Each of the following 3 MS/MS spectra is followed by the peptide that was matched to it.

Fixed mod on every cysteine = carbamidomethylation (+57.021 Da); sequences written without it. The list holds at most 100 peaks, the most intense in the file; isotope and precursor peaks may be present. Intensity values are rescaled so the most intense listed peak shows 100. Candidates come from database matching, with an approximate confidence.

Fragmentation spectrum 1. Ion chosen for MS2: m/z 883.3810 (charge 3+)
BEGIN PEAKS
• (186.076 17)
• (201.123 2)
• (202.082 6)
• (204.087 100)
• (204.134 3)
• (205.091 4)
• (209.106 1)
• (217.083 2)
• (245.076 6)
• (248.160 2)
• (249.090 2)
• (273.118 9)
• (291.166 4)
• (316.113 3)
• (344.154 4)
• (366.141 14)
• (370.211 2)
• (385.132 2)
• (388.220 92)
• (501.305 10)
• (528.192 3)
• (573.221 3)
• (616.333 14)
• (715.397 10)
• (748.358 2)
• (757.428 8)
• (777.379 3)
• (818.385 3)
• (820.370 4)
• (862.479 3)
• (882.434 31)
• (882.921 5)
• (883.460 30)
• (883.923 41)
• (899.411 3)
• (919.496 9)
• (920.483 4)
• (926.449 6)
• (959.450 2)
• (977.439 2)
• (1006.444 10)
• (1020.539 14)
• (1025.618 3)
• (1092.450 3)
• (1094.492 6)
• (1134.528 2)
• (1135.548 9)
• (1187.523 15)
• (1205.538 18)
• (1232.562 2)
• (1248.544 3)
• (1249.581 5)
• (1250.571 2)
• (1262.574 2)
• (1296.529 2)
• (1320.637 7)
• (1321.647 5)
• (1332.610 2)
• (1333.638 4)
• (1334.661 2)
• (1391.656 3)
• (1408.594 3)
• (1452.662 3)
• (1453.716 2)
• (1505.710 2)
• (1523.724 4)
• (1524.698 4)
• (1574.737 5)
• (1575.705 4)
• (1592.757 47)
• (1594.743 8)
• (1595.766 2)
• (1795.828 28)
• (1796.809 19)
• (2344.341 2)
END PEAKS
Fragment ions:
  204.134 y2
  291.166 y3
  388.220 y4
  501.305 y5
  616.333 y6
  715.397 y7
  862.479 y8
  919.496 y9
  1020.539 y10
  1135.548 y11
  1320.637 y13
  1391.656 y14
  202.082 b2
  273.118 b3
  344.154 b4
  573.221 b6
  977.439 b10
  1092.450 b11
  1205.538 b12
  370.211 y4-H2O
  1232.562 y12-NH3
  1187.523 b12-H2O
  186.076 oxonium HexNAc-H2O
  204.087 oxonium HexNAc
  366.141 oxonium HexHexNAc
  528.192 oxonium Hex2HexNAc
  1592.757 Y0
  1795.828 Y1
  217.083 int. DT
  205.091 oxonium HexNAc M+1
  1321.647 y13 M+1
Best match: NSAAN[+1054.3700]DTGFVDIPSGK with an M+1 precursor
Certainty: 0.90
Other candidates: -

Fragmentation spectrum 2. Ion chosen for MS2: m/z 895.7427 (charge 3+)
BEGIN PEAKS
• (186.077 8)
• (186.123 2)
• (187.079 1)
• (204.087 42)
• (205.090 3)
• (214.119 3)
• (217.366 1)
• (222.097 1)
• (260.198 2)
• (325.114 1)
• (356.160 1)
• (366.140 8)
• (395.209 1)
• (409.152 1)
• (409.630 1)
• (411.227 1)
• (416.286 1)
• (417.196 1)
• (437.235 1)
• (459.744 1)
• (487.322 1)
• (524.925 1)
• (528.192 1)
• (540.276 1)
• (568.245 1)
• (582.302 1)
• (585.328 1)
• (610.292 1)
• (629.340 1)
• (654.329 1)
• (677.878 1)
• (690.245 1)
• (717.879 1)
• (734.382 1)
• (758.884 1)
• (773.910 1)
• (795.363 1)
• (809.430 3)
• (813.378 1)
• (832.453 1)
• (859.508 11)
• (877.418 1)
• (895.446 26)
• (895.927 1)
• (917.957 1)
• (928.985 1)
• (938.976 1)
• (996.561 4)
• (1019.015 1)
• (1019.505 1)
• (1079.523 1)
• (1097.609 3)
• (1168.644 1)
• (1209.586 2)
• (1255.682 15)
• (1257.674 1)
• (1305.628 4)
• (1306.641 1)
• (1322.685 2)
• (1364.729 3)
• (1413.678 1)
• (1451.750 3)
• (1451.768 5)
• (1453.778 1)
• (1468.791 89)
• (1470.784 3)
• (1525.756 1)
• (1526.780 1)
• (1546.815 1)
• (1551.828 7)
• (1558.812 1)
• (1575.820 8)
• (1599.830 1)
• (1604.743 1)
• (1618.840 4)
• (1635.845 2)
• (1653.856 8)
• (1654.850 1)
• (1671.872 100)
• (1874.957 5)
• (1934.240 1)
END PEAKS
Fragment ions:
  260.198 y2
  859.508 y8
  996.561 y9
  1097.609 y10
  1168.644 y11
  1255.682 y12
  677.878 y13^2
  214.119 b2
  1209.586 b12
  1322.685 b13
  186.123 a2
  186.077 oxonium HexNAc-H2O
  204.087 oxonium HexNAc
  366.140 oxonium HexHexNAc
  528.192 oxonium Hex2HexNAc
  1468.791 Y0
  1671.872 Y1
  1874.957 Y2
  187.079 oxonium HexNAc-H2O M+1
  205.090 oxonium HexNAc M+1
Best match: N[+1216.4229]VSATHPQFAGVIK
Certainty: 0.90
Other candidates: -

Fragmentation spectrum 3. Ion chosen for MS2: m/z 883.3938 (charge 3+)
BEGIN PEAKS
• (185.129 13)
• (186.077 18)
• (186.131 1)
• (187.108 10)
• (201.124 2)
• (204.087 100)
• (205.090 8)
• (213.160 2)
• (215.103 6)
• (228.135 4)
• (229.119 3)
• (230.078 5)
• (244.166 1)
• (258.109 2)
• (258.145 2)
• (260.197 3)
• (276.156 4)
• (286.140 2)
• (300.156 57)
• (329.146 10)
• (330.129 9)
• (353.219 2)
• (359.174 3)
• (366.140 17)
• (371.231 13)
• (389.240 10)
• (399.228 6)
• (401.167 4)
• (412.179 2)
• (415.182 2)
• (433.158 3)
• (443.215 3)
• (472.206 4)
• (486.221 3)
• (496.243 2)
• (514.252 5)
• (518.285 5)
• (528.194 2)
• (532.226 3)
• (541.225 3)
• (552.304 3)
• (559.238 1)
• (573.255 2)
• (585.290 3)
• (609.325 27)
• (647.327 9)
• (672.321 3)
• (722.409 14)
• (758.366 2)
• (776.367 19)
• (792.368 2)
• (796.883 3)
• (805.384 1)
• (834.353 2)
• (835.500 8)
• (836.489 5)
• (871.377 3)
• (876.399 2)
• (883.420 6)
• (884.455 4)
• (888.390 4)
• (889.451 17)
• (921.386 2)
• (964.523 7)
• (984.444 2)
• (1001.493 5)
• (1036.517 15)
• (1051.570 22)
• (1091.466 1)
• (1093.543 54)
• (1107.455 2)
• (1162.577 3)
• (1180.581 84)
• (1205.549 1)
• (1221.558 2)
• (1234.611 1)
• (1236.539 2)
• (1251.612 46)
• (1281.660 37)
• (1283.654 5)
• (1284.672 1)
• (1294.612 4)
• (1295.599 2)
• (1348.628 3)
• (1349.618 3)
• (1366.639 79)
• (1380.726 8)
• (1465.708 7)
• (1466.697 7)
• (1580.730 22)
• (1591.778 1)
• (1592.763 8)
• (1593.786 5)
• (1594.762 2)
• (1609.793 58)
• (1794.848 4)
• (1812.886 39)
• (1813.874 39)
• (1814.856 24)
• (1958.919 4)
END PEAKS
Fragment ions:
  276.156 y2
  389.240 y3
  552.304 y4
  609.325 y5
  722.409 y6
  835.500 y7
  1051.570 y9
  1281.660 y11
  1380.726 y12
  230.078 b2
  329.146 b3
  559.238 b5
  888.390 b8
  1221.558 b11
  258.145 y2-H2O
  371.231 y3-H2O
  412.179 b4-H2O
  541.225 b5-H2O
  871.377 b8-NH3
  984.444 b9-NH3
  186.077 oxonium HexNAc-H2O
  204.087 oxonium HexNAc
  366.140 oxonium HexHexNAc
  528.194 oxonium Hex2HexNAc
  1609.793 Y0
  1812.886 Y1
  1958.919 Y1+Fuc
  201.124 int. VT
  205.090 oxonium HexNAc M+1
Best match: DN[+1038.3751]VTESELLGYLEK
Certainty: 0.90
Other candidates: -

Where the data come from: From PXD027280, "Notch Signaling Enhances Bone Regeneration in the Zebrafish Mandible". Organism of origin: Danio rerio. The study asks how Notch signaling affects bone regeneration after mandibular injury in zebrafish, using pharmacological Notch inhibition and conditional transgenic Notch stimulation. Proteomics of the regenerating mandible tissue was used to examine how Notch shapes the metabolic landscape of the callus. Protease used: trypsin. Analysis was carried out on Q Exactive HF. Charge deconvolution was applied to those fragments whose charge was readable.